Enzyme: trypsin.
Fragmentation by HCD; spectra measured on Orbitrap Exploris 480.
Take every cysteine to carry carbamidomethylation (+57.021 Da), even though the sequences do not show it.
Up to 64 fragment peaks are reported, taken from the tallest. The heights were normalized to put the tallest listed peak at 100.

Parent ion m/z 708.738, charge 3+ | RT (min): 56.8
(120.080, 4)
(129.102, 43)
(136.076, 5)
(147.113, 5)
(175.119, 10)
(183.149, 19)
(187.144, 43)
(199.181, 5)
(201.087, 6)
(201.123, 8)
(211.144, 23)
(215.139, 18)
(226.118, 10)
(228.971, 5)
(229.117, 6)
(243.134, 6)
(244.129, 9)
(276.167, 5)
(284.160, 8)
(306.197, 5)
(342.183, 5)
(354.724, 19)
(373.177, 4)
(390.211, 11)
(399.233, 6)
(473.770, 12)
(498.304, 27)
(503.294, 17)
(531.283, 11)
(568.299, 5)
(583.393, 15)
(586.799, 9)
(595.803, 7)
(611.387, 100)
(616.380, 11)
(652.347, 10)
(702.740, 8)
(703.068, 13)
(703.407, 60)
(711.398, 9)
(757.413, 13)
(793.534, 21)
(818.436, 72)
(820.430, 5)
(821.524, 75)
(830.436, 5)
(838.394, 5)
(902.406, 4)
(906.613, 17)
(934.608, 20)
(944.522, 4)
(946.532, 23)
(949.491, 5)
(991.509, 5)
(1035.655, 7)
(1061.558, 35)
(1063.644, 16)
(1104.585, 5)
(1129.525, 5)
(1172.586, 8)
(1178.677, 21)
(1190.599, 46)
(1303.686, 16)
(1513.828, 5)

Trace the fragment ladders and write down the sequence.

For precursor m/z 708.738 and charge 3+: neutral mass 2123.192 Da.

Reading from the C-terminal end, the y series starts at water plus a proton (19.018):
y1 175.119: +156.101 = R
y2 276.167: +101.048 = T
y3 390.211: +114.044 = N
y4 503.294: +113.083 = L/I
y5 616.380: +113.086 = L/I
y6 703.407: +87.027 = S
y7 818.436: +115.029 = D
y8 946.532: +128.096 = K
y9 1061.558: +115.026 = D
y10 1190.599: +129.041 = E
y11 1303.686: +113.087 = L/I
y13 1513.828: +210.142 = a mass that would fit L/I + P
Step from the final y ion to the whole peptide (MH+): 610.37 = a gap, not read here

b ions, from the N-terminus, starting at a proton (1.007):
b 399.233: +398.226 = a gap, not read here
b 498.304: +99.071 = V
b 611.387: +113.083 = L/I
b 821.524: +210.137 = a mass that would fit L/I + P
b 934.608: +113.084 = L/I
b 1063.644: +129.036 = E
b 1178.677: +115.033 = D

These singly charged ions give only part of the sequence: (398.226 Da)VL(210.137 Da)LEDKDSLLNTR. L is written for L/I.

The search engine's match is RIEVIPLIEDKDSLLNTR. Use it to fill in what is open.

Gap 398.226 -> RIE (398.228)
Gap 210.137 -> PL (210.137)
Whole peptide: calculated 2123.195 Da, measured 2123.192.

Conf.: secure
Peak annotations:
175.119 → y(1)
183.149 → internal IP-28
201.123 → internal SL
211.144 → internal IP
215.139 → internal IE-28
229.117 → internal EV
243.134 → internal IE
244.129 → internal DK
276.167 → y(2)
306.197 → b(5)(2+)
354.724 → b(6)(2+)
390.211 → y(3)
399.233 → b(3)
473.770 → y(8)(2+)
498.304 → b(4)
503.294 → y(4)
531.283 → y(9)(2+)
568.299 → internal PLIED
583.393 → a(5)
586.799 → y(10)-18(2+)
595.803 → y(10)(2+)
611.387 → b(5)
616.380 → y(5)
652.347 → y(11)(2+)
702.740 → precursor-18(3+)
703.068 → precursor-17(3+)
703.407 → y(6)
711.398 → b(12)(2+)
757.413 → y(13)(2+)
793.534 → a(7)
818.436 → y(7)
821.524 → b(7)
906.613 → a(8)
934.608 → b(8)
946.532 → y(8)
1035.655 → a(9)
1061.558 → y(9)
1063.644 → b(9)
1172.586 → y(10)-18
1178.677 → b(10)
1190.599 → y(10)
1303.686 → y(11)
1513.828 → y(13)